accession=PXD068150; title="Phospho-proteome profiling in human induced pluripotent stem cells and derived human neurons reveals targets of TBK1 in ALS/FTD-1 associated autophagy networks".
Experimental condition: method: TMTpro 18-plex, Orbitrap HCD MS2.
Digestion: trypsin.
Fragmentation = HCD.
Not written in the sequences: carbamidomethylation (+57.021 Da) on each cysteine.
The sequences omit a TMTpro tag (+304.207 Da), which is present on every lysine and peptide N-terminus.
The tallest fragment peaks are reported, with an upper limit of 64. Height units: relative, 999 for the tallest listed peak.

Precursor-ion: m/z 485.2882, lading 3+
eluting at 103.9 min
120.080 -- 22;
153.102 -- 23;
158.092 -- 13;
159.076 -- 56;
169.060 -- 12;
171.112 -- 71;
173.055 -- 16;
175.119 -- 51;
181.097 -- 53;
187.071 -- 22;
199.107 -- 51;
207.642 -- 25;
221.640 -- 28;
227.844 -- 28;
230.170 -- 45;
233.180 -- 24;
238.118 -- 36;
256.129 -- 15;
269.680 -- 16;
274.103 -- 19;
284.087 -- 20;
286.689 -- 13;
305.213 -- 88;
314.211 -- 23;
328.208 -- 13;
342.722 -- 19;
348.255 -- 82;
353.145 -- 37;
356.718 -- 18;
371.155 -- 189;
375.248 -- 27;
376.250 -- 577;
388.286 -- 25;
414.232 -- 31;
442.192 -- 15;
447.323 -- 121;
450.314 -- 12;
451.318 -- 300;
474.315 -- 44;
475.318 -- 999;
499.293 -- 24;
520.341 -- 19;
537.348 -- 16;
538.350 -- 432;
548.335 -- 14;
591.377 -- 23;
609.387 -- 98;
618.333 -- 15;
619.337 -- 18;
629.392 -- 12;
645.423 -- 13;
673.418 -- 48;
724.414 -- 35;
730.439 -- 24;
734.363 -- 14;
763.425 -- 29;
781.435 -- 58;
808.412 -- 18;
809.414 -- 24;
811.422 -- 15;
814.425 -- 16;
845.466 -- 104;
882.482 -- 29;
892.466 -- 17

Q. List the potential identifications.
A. {"AVPTGDASK": "99%"}

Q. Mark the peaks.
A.
internal TG	159.08
internal PT-CO	171.11
internal GD	173.06
internal PT-H2O	181.10
internal DA	187.07
internal PT	199.11
internal PTG-H2O	238.12
internal PTG	256.13
y2++	269.68
internal TGD	274.10
whole tag	305.21
a1	348.26
internal PTGD	371.16
b1	376.25
internal PTGDA	442.19
a2	447.32
y1	451.32
b2	475.32
y2-H2O	520.34
y2	538.35
y3-H2O	591.38
y3	609.39
a4	645.42
b4	673.42
y4	724.41
b5	730.44
y5-H2O	763.43
y5	781.44
b6	845.47
y6	882.48